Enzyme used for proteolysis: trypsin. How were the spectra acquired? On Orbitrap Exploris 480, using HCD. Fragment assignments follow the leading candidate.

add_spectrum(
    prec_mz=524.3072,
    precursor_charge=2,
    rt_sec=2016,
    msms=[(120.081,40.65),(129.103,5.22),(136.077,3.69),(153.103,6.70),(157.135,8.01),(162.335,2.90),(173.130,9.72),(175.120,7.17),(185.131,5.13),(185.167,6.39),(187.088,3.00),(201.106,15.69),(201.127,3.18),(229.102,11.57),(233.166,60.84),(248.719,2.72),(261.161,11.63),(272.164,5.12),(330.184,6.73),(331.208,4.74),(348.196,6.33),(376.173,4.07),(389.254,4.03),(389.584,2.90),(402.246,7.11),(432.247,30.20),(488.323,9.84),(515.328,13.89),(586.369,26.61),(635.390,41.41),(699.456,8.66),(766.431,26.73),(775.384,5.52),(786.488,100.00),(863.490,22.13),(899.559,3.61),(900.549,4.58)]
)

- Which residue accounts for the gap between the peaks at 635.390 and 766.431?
  Gap: 131.041 | Match: methionine (M) | Residue mass: 131.040

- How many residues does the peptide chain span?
  Its length is 9 residues.

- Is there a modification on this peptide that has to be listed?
  No reportable modification.

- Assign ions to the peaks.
  175.120 y1 +R
389.254 y3 +TL
488.323 y4 +V
635.390 y5 +F
766.431 y6 +M
863.490 y7 +P
432.247 y7^2
185.131 b2 +LA
157.135 a2
376.173 internal PMF
120.081 imm F

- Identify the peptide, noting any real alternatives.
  {"LAPMFVTLR": "99%"}
Probably co-isolated: FISLALAGVR [z=2] - b2 261.161, b3 348.196, y4 402.246, y6 586.369, y7 699.456, y8 786.488